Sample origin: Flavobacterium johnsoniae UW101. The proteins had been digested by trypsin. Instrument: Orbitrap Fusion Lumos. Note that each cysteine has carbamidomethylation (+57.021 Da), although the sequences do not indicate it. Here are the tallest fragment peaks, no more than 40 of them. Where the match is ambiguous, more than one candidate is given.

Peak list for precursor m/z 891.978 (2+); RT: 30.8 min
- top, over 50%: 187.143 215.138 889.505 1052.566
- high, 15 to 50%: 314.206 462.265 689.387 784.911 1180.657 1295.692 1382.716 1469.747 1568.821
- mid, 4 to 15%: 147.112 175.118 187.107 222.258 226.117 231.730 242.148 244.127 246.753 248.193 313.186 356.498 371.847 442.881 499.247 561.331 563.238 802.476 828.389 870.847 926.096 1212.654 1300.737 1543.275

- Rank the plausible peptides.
  TIVSSDKYSLQVSISR
Estimated probability: 0.99
Other possibilities: none close

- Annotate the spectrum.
  187.143 is a2, 1052.566 is y9, 889.505 is y8, 215.138 is b2, 1469.747 is y13, 1180.657 is y10, 1382.716 is y12, 1295.692 is y11, 689.387 is y6, 1568.821 is y14, 462.265 is y4, 784.911 is y14^2, 314.206 is b3, 802.476 is y7, 175.118 is y1, 242.148 is int. LQ, 561.331 is y5, 187.107 is int. VS, 244.127 is int. DK

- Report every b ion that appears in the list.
  b2 and b3.

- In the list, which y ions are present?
  y1, y4, y5, y6, y7, y8, y9, y10, y11, y12, y13 and y14.